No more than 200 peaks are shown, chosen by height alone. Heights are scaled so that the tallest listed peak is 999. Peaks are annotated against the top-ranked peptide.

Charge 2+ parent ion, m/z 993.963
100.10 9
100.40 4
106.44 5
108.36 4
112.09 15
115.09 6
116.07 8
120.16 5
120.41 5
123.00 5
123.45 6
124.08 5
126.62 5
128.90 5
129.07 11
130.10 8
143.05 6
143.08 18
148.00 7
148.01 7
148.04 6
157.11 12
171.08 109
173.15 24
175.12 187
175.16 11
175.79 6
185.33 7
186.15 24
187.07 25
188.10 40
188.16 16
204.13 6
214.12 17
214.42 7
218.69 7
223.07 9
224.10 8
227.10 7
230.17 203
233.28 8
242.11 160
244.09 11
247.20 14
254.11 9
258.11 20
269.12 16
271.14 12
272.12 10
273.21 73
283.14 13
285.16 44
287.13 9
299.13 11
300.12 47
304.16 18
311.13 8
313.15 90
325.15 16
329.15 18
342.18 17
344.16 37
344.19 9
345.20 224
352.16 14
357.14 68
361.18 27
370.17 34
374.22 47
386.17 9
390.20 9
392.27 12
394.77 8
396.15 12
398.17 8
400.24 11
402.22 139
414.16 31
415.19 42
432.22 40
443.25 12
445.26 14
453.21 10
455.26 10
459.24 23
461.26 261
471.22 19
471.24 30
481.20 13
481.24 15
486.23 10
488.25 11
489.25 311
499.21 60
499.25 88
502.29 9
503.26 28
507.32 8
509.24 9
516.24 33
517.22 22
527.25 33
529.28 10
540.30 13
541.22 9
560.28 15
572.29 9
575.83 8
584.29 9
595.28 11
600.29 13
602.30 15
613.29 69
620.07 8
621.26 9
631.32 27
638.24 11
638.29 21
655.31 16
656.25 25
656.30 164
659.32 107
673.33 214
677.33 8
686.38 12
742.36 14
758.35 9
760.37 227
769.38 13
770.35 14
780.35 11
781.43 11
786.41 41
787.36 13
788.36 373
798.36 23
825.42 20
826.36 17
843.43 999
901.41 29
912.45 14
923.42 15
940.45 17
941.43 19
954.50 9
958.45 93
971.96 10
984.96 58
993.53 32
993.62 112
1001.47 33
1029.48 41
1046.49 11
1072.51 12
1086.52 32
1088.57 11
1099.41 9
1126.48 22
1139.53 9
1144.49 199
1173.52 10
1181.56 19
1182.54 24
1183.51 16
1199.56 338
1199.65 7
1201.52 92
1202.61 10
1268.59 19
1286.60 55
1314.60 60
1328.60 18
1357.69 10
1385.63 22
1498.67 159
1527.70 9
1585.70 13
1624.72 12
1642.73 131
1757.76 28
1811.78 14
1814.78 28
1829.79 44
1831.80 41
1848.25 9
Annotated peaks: 112.09: imm. R-NH3 | 157.11: y1-H2O | 175.12: y1 | 230.17: cleaved tag | 287.13: y2-NH3 | 304.16: y2 | 344.16: y3-NH3 | 361.18: y3 | 374.22: a2 | 402.22: b2 | 631.32: b5 | 742.36: b6-NH3 | 984.96: precursor-H2O 2+ | 1585.70: y16
Proposed peptide: [TMT6plex]-GDTGAQGLP[Oxidation]GP[Oxidation]P[Oxidation]GEDGER
Estimated probability: 35%
Other possibilities: none in contention
Observed mass: 1985.911 Da

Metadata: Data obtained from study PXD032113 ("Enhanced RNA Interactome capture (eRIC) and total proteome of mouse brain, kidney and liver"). Organism: Mus musculus. Recorded for this sample: strain: C57BL/6J; genotype: wild type. Digestion: trypsin. MS/MS acquired on Orbitrap Fusion Lumos.